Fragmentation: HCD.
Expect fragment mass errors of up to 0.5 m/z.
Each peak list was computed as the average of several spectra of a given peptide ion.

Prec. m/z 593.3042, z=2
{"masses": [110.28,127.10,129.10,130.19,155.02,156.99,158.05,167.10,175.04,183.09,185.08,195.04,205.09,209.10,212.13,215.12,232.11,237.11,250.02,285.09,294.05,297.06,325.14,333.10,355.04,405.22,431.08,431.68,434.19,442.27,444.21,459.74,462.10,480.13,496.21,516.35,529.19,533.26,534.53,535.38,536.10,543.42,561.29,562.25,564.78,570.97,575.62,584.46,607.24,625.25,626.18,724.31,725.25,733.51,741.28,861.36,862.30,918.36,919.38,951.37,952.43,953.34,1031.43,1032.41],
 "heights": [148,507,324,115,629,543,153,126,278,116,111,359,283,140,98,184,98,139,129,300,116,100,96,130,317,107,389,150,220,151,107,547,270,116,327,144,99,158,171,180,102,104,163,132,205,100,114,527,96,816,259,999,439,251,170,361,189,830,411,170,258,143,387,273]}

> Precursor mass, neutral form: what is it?
1184.594 Da, from (m/z − 1.00728) × 2.

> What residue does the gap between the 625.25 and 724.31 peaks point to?
Delta = 99.06; match: valine (V) (residue mass 99.07).

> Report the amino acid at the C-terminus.
R = arginine.

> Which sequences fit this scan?
GPLGHVEYTGR
P(correct): 99%

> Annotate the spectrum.
y6+	724.31
y8+	918.36
y5+	625.25
b2+	155.02
y8++	459.74
y1-H2O+	156.99
parent-H2O++	584.46
a2+	127.10
y6+ 13C	725.25
y8+ 13C	919.38
y7++	431.08
y9+	1031.43
y7+	861.36
y4+	496.21
y1+	175.04
y9+ 13C	1032.41
b5+	462.10
y5+ 13C	626.18
a5+	434.19
y10++	564.78
y7+ 13C	862.30
b6+	561.29
a6+	533.26
y9++	516.35
y3+	333.10
b3-H2O+	250.02
b5-H2O+	444.21
a4+	297.06
y2+	232.11
y5-H2O+	607.24
b4+	325.14

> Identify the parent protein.
Nitrate reductase [NADH] 1 (NNR1, P17571), residues 465 to 475.

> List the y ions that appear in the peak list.
y1, y2, y3, y4, y5, y6, y7, y8, y9 and y10.

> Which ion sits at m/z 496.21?
At m/z 496.21: y4+, corresponding to the last 4 residues (YTGR), charge 1+.